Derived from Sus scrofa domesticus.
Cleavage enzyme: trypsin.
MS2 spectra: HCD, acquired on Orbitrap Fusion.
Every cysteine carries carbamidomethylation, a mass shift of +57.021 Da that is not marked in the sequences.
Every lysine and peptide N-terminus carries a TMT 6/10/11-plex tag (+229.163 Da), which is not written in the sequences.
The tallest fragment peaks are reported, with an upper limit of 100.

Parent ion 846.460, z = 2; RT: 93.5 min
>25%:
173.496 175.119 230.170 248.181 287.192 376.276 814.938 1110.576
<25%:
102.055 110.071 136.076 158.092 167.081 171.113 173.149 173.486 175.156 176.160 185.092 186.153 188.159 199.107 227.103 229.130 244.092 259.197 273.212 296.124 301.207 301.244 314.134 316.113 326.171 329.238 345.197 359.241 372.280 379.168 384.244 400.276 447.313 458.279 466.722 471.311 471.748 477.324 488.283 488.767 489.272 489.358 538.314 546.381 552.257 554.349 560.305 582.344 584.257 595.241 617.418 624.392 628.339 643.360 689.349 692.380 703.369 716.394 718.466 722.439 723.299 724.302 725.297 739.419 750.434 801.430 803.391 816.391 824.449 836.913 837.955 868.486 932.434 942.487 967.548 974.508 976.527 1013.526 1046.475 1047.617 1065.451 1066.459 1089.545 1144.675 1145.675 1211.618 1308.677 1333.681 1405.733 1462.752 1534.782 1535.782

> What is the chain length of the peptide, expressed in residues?
A total of 14 residues.

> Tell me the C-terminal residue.
Arginine, R.

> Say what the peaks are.
175.119 y1
359.241 y3
488.283 y4
716.394 y6
942.487 y8
471.748 y8^2+
1013.526 y9
1110.576 y10
1211.618 y11
1308.677 y12
1405.733 y13
703.369 y13^2+
287.192 b1
384.244 b2
582.344 b4
750.434 b6
976.527 b8
1333.681 b11
158.092 y1-NH3
229.130 y2-NH3
259.197 a1
554.349 a4
722.439 a6
837.955 prec-NH3^2+
326.171 internal PEV
584.257 internal PEVEE
102.055 immonium E
230.170 intact tag

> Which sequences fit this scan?
GPPTPAPEVEELAR 0.99

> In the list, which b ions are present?
b1, b2, b4, b6, b8 and b11.

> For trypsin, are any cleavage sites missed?
No missed sites.

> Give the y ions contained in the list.
y1, y3, y4, y6, y8, y9, y10, y11, y12 and y13.